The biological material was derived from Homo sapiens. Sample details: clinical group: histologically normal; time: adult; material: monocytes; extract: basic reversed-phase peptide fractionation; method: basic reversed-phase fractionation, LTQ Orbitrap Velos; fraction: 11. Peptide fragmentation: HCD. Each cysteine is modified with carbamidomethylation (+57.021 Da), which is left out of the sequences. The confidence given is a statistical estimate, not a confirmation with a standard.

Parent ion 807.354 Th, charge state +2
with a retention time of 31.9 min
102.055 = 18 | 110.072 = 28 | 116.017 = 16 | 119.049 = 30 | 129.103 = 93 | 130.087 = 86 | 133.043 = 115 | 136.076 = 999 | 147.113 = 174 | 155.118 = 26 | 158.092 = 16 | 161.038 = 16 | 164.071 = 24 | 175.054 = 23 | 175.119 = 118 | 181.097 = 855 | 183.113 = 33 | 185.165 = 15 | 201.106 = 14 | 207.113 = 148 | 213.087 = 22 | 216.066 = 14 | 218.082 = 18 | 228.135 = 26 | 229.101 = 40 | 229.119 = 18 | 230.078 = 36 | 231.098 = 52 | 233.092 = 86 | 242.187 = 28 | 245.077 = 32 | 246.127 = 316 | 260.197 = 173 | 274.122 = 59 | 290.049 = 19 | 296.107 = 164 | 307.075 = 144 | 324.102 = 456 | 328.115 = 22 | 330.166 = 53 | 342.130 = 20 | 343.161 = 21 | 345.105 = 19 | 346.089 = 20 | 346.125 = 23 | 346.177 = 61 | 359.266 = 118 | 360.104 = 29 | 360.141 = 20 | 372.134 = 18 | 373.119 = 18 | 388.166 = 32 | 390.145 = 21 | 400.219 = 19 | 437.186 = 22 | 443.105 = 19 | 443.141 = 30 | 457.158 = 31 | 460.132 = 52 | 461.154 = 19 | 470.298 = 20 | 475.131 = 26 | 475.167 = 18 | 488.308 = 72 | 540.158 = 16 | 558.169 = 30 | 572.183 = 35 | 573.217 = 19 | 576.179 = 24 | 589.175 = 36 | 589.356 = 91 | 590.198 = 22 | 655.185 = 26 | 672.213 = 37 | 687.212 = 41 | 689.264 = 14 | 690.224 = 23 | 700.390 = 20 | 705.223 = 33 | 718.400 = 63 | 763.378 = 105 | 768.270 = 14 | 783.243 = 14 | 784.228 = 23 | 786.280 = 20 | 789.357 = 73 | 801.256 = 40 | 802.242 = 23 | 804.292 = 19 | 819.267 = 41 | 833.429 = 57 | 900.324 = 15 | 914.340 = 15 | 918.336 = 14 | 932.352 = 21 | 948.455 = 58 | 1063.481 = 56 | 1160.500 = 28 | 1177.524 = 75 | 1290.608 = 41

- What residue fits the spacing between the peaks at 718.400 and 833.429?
  The gap equals 115.029 and corresponds to aspartate (D), which has a residue mass of 115.027.

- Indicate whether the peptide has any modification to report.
  No, nothing to report.

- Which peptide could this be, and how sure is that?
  {"YCLNDDDETEVLK": "high"}

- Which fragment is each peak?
  y1 147.113, y2 260.197, y3 359.266, y4 488.308, y5 589.356, y6 718.400, y7 833.429, y8 948.455, y9 1063.481, y10 1177.524, y11 1290.608, b2 324.102, b3 437.186, y1-H2O 129.103, y1-NH3 130.087, y2-H2O 242.187, y4-H2O 470.298, y6-H2O 700.390, y10-NH3 1160.500, a2 296.107, internal ET-H2O 213.087, internal LN 228.135, internal EV 229.119, internal ND 230.078, internal ET 231.098, internal DE 245.077, internal CL-CO 246.127, internal CL 274.122, internal DET-H2O 328.115, internal TEV 330.166, internal ETE-H2O 342.130, internal LND 343.161, internal NDD 345.105, internal DDD 346.089, internal DET 346.125, internal DDE 360.104, internal ETE 360.141, internal CLN 388.166, internal NDDD 460.132, internal DDET 461.154, internal DDDE 475.131, internal DETE 475.167, E immonium 102.055, C(cam) immonium 133.043, Y immonium 136.076